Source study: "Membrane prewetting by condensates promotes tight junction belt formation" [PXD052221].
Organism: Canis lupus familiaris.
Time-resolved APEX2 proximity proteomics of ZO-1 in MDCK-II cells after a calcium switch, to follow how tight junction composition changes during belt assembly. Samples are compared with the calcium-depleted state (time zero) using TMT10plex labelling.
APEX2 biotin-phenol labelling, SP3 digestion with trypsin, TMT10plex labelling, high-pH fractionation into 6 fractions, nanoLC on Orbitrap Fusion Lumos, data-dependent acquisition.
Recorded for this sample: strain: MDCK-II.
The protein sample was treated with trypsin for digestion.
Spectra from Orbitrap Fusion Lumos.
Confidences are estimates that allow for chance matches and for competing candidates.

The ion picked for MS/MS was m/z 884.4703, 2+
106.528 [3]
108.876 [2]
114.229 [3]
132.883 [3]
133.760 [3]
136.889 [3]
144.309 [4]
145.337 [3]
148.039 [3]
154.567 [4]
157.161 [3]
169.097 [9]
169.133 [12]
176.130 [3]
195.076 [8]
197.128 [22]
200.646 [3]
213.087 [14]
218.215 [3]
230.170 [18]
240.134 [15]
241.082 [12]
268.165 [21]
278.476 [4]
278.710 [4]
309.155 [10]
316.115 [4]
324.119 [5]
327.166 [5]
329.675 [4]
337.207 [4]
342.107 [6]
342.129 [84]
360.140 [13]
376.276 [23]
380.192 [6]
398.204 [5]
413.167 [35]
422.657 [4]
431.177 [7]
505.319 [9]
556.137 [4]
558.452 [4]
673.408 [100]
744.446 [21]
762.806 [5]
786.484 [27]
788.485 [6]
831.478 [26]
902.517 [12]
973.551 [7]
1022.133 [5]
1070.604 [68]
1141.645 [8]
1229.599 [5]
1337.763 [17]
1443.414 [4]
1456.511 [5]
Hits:
1. (+42.01)-SETAPVAPAASAPAEK(+229.16) | secure
Chemical formula: C74[13C]4H127N18[15N]O27; Monoisotopic mass: 1766.9253 Da; Share of listed intensity explained: 75%; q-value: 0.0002; Order taken from the database: S1-T3, P5-V6, P13-A14
Interpreted peaks: 169.097 int. AP | 169.133 int. PV-CO | 197.128 int. PV | 230.170 whole tag | 240.134 int. APA | 241.082 b2-H2O | 268.165 int. APV | 327.166 int. PAAS | 342.129 b3-H2O | 360.140 b3 | 376.276 y1 | 398.204 int. PAASA | 413.167 b4-H2O | 431.177 b4 | 505.319 y2 | 673.408 y4 | 744.446 y5 | 831.478 y6 | 902.517 y7 | 973.551 y8 | 1070.604 y9 | 1141.645 y10 | 1337.763 y12